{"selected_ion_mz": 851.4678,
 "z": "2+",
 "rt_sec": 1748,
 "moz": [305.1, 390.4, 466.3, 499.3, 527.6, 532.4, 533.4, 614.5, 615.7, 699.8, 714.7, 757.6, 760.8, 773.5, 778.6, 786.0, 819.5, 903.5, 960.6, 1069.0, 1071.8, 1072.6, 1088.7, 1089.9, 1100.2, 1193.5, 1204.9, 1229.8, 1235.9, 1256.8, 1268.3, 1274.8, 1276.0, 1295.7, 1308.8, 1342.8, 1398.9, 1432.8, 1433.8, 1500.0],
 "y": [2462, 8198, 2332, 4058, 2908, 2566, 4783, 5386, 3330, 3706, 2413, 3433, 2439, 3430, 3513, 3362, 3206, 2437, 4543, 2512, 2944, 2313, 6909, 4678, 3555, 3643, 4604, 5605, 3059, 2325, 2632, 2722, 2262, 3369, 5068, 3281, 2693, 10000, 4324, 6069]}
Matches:
- [+57.0215]-VLSAADKSNVKAAWGK 90%
Mods: carbamidomethylation on the N-terminus
Chemical formula: C75H124N22O23
Order not shown by the fragments: S3-A4, S8-K11, W14-G15
What each peak is: 1432.8: y14, 390.4: y3, 1088.7: y10, 614.5: b6, 960.6: y9, 1433.8: y14 13C, 499.3: b5, 778.6: b15^2+, 773.5: y15^2+, 1295.7: b13-NH3, 1274.8: y12, 532.4: y5, 1256.8: y12-H2O, 1276.0: y12 13C

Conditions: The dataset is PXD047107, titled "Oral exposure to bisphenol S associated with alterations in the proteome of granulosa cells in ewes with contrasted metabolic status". The sample comes from Ovis aries. Recorded for this sample: strain: Ile-de-France; material: granulosa cells from preovulatory follicles; fraction: gel band 4. Cleavage enzyme: trypsin. Source instrument: LTQ Orbitrap Velos. Fragment masses are of low resolution, good to about 0.5 m/z.